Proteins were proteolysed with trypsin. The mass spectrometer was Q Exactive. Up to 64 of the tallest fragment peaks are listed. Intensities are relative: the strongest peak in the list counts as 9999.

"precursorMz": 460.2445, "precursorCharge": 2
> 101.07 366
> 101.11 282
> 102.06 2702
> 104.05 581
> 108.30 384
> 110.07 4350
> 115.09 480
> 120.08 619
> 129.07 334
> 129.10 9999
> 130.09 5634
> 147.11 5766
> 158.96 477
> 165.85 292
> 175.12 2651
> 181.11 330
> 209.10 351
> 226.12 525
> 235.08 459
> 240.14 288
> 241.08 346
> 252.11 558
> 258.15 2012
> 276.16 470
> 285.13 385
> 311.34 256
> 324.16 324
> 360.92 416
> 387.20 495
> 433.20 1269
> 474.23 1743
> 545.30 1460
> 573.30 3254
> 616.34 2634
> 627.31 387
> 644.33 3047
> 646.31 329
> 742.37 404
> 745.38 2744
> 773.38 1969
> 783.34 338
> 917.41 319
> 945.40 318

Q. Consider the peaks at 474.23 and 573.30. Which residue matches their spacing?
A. A gap of 99.07 fits valine (V), residue mass 99.07.

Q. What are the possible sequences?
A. RTESVAEK
Estimated confidence: 98%

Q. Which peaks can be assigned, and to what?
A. 147.11: y1 | 276.16: y2 | 387.20: b3 | 474.23: b4 | 573.30: b5 | 644.33: b6 | 773.38: b7 | 129.10: y1-H2O | 130.09: y1-NH3 | 258.15: y2-H2O | 627.31: b6-NH3 | 545.30: a5 | 616.34: a6 | 745.38: a7 | 101.11: Imm-K | 102.06: Imm-E

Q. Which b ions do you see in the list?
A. b3, b4, b5, b6 and b7.

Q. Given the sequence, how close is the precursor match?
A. m/z calculated: 460.2458. Resulting error: -2.8 ppm.

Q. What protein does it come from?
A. Plexin-A4 (Plxna4, Q80UG2), residues 1428 to 1435 (shared; other genes: 3).

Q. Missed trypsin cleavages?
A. 1 found, after R1.